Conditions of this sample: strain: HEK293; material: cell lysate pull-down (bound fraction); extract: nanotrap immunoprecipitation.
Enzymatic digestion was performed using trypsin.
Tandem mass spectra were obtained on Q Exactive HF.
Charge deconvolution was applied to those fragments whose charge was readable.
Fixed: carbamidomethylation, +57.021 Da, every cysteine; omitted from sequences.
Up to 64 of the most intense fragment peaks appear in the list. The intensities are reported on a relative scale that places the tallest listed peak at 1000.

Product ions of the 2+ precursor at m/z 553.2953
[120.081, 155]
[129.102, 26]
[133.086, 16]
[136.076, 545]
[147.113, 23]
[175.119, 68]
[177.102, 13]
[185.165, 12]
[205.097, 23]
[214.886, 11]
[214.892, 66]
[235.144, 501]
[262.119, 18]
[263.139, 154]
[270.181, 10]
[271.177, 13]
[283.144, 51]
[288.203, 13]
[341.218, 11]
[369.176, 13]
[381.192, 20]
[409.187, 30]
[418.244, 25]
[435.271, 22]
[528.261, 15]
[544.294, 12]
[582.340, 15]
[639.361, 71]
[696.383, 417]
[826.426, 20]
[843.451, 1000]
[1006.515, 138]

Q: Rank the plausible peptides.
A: VYFGGFFIR
Est. probability: 99%
Competing matches: none close

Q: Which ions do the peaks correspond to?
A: [(175.119, "y1 +R"), (288.203, "y2 +I"), (435.271, "y3 +F"), (582.340, "y4 +F"), (639.361, "y5 +G"), (696.383, "y6 +G"), (843.451, "y7 +F"), (1006.515, "y8 +Y"), (263.139, "b2 +VY"), (271.177, "y2-NH3"), (418.244, "y3-NH3"), (826.426, "y7-NH3"), (235.144, "a2"), (544.294, "precursor-H2O++"), (177.102, "int(FG-CO)"), (205.097, "int(FG)"), (262.119, "int(FGG)"), (409.187, "int(FGGF)"), (120.081, "Imm-F"), (136.076, "Imm-Y")]

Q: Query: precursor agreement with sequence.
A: theoretical_mz=553.2951; error=+0.4 ppm.

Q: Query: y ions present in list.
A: y1, y2, y3, y4, y5, y6, y7 and y8.

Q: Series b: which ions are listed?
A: b2.

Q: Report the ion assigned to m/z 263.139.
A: Identity of m/z 263.139: b2 - the first 2 residues (VY), charge 1+.